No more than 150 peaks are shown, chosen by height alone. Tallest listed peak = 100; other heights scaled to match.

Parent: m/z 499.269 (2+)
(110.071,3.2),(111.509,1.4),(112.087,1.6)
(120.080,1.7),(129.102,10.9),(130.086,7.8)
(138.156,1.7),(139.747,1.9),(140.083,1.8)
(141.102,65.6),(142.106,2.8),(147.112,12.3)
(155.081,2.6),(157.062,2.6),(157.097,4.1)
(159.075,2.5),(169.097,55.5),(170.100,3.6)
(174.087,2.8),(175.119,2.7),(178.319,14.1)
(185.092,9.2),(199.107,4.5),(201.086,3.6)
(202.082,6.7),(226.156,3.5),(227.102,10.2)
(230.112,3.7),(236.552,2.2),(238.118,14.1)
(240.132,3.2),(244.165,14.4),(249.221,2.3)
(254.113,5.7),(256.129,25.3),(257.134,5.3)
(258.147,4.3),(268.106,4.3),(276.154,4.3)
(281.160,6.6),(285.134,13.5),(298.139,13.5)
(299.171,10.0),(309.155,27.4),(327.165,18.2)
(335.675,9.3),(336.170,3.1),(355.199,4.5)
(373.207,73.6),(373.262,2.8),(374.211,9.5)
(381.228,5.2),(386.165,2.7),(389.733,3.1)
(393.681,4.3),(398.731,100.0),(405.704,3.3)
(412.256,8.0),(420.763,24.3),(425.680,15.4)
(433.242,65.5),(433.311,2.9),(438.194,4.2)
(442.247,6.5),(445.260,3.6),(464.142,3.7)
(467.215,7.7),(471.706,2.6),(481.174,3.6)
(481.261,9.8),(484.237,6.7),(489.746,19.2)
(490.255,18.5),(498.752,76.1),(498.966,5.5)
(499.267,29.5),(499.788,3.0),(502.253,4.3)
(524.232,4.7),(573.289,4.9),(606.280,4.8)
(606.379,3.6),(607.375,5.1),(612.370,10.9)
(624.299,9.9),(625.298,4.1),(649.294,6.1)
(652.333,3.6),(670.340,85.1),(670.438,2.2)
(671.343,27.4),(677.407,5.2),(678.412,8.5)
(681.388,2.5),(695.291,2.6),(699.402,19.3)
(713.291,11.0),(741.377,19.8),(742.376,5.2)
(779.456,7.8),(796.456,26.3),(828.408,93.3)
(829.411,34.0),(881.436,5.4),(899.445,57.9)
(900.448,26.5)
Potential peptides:
  GGSPSLSPAPK: 99%
PTMs: none
Bonds covered: 7 of 10
Precursor neutral mass: 996.523 Da
Peak labels: y1-H2O = 129.102, y1-NH3 = 130.086, y1 = 147.112, a3 = 174.087, b3 = 202.082, y2-H2O = 226.156, internal-SPA-H2O = 238.118, y2 = 244.165, internal-SPA = 256.129, internal-SPA isotope = 257.134, b5 = 386.165, y8^2 = 398.731, y4 = 412.256, y9-H2O^2 = 433.242, y9^2 = 442.247, precursor^2 = 499.267, y6 = 612.370, y7-H2O = 681.388, y7 = 699.402, y8 = 796.456

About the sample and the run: The study covers Yarrowia lipolytica and Rhodotorula toruloides. Sample conditions: strain: IFO0880; material: cells; method: label-free data-dependent acquisition, Orbitrap Fusion Lumos. Proteolysis was carried out with trypsin. The fragmentation method was HCD.